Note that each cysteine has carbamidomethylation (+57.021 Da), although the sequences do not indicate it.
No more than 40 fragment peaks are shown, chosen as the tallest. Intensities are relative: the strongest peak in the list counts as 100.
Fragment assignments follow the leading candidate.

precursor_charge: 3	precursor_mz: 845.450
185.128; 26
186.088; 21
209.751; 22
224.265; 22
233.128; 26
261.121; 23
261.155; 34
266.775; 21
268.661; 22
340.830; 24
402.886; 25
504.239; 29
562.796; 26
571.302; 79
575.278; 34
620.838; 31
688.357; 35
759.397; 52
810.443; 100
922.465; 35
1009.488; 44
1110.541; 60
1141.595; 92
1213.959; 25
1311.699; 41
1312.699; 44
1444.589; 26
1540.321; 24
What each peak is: 261.155 y2, 504.239 y4, 575.278 y5, 688.357 y6, 759.397 y7, 922.465 y8, 1009.488 y9, 1110.541 y10, 810.443 b7, 1141.595 b10, 571.302 b10(2+), 620.838 b11(2+), 1311.699 b12, 233.128 b4-NH3(2+), 185.128 int. AI, 186.088 int. AN, 261.121 int. PY, 1312.699 b12+i
Interpretation: RLPDLTNPYAVAITSYALANENK (almost certain, 99%)
Mods: none
Calculated mass: 2533.3177 Da
Share of listed intensity explained: 77%
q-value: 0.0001
Species: Sparus aurata
Measured neutral mass: 2533.328 Da

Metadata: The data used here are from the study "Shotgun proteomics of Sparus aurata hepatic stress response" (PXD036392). Species of origin: Sparus aurata. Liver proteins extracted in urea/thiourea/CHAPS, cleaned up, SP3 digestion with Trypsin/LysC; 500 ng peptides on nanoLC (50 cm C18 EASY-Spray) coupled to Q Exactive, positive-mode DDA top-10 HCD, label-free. Sample conditions: material: liver; trial: overcrowding; time: 54 days. Enzymatic digestion was performed using trypsin. The instrument in this experiment was Q Exactive.